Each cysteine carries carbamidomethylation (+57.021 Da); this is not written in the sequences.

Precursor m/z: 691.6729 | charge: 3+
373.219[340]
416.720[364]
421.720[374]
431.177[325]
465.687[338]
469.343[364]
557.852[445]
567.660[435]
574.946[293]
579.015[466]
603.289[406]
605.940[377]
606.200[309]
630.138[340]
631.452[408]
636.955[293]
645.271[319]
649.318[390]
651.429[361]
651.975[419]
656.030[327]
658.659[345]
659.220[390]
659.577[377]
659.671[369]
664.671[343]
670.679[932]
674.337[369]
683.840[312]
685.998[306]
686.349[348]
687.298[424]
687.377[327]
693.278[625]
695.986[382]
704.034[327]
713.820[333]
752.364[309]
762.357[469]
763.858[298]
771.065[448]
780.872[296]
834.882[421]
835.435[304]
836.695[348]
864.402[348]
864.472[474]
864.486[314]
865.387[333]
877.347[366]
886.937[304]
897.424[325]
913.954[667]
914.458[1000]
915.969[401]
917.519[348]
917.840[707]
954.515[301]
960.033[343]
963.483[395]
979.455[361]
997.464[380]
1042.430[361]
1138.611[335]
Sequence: M[Oxidation]VGTAVVHGTIQTVNEDTGK [60%]
Observed mass: 2071.997 Da
Fragment matches:
* 762.357 = y7+
* 913.954 = y18++
* 963.483 = y19++
* 645.271 = y6-H2O+
* 685.998 = precursor-NH3+++
* 914.458 = y18++ M+1

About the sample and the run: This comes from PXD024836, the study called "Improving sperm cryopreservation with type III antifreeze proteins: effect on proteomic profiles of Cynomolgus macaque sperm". Conditions of this sample: organism: Macaca fascicularis; material: sperm. Protease for the digest: trypsin. The peptides were measured on timsTOF Pro.